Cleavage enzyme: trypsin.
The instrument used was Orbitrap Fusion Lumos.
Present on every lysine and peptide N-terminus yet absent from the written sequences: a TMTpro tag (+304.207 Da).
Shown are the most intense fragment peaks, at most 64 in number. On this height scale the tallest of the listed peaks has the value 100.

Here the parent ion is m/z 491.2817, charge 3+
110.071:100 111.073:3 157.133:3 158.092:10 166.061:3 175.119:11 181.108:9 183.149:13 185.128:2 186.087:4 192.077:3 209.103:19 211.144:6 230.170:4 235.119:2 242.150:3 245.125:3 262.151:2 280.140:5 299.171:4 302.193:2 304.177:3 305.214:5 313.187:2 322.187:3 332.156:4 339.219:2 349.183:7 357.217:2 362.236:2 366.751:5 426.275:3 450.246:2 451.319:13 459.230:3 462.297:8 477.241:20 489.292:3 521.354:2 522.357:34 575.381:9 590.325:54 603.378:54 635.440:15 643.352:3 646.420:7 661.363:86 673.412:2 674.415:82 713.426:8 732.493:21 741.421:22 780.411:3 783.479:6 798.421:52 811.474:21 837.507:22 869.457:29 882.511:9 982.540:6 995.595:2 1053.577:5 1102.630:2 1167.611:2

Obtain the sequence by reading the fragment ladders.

With a charge of 3+, the precursor at m/z 491.2817 amounts to 1470.823 Da as a neutral molecule.

Take water plus a proton (19.018) as the start and read the y series from the C-terminus:
y1 175.119: +156.101 = R
y2 262.151: +87.032 = S
y3 349.183: +87.032 = S
y4 477.241: +128.058 = Q
y5 590.325: +113.084 = L/I
y6 661.363: +71.038 = A
y7 798.421: +137.058 = H
y8 869.457: +71.036 = A
y9 982.540: +113.083 = L/I
y10 1053.577: +71.037 = A
End of the y ladder to MH+: 418.25 = N with the terminal +304.21

For the b series, read from the N-terminus and start from a proton (1.007):
b? 603.378: +602.371 = a gap, not read here
b? 674.415: +71.037 = A
b? 811.474: +137.059 = H
b? 882.511: +71.037 = A
b? 995.595: +113.084 = L/I

NALAHALQSSR matches; calculated mass 1470.823 Da. The masses do not tell L from I, so that choice is not read from the ladders.

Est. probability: 99%
Fragment ions: Imm-H = 110.071, Imm-H iso1 = 111.073, int AL-CO = 157.133, y_1-NH3 = 158.092, y_1 = 175.119, int AH-CO = 181.108, int AL = 185.128, int AH = 209.103, int LQ = 242.150, y_2-NH3 = 245.125, y_2 = 262.151, int AHA = 280.140, cleaved tag = 305.214, int ALQ = 313.187, int LAH = 322.187, y_3-NH3 = 332.156, y_3 = 349.183, int HALQ = 450.246, y_4-H2O = 459.230, a_2 = 462.297, y_4 = 477.241, b_7-H2O²⁺ = 489.292, a_3 = 575.381, y_5 = 590.325, b_3 = 603.378, y_6-H2O = 643.352, a_4 = 646.420, y_6 = 661.363, b_4 = 674.415, y_7-H2O = 780.411, a_5 = 783.479, y_7 = 798.421, b_5 = 811.474, y_8 = 869.457, b_6 = 882.511, y_9 = 982.540, b_7 = 995.595, y_10 = 1053.577